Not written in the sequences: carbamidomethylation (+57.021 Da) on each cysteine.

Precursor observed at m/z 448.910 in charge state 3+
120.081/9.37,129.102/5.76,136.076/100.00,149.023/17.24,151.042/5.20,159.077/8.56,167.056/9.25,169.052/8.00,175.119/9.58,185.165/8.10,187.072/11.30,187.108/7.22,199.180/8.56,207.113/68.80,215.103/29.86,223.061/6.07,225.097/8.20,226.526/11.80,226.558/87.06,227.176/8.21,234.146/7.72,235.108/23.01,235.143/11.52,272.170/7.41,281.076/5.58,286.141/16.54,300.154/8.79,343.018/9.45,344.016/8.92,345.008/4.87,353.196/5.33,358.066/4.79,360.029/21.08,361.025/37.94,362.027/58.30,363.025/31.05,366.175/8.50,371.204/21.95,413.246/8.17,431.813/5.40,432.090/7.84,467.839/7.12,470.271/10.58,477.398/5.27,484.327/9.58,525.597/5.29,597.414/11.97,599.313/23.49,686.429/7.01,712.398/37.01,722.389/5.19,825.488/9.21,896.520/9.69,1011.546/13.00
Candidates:
  AYVDALLEVHSK, 0.99
Modified residues: none; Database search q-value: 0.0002; Stretches of unproven order: A1-Y2, S11-K12
Ions assigned: 136.076 is Imm-Y | 207.113 is a2 | 712.398 is y6 | 599.313 is y5 | 235.108 is b2 | 371.204 is y3 | 286.141 is int(VDA) | 1011.546 is y9 | 470.271 is y4 | 896.520 is y8 | 825.488 is y7 | 300.154 is int(DAL) | 366.175 is int(EVH) | 413.246 is y7(2+) | 234.146 is y2 | 129.102 is y1-H2O | 353.196 is y3-H2O

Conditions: The sample under study is from Fomitopsis pinicola. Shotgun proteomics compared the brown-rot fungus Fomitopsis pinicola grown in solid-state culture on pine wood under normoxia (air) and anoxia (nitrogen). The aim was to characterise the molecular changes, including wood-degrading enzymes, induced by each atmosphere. Protein cleavage by trypsin. The data come from Orbitrap Exploris 480.